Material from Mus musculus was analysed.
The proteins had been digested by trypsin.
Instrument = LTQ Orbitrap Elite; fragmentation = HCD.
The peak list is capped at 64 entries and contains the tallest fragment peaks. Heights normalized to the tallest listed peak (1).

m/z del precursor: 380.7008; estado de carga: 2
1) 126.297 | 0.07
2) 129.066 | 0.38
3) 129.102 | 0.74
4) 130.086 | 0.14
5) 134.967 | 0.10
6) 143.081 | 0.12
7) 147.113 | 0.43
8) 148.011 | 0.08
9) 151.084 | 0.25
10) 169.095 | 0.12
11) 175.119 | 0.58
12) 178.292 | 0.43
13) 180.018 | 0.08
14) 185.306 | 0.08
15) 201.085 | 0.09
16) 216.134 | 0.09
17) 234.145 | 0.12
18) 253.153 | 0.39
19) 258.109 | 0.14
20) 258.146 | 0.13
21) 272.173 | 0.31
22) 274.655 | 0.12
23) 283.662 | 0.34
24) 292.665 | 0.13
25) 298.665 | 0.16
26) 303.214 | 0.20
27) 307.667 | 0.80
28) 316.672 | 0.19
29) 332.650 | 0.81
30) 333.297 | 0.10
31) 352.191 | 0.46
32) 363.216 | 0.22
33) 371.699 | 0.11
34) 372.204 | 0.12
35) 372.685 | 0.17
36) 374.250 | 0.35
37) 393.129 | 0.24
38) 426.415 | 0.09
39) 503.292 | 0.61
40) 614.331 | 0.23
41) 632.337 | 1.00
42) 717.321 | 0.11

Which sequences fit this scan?
GAEEAKR
Chance of being right: 0.99

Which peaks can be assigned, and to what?
129.066: b2, 175.119: y1, 258.109: b3, 303.214: y2, 307.667: y5-H2O 2+, 316.672: y5 2+, 352.191: y6 2+, 371.699: prec-H2O 2+, 374.250: y3, 503.292: y4, 614.331: y5-H2O, 632.337: y5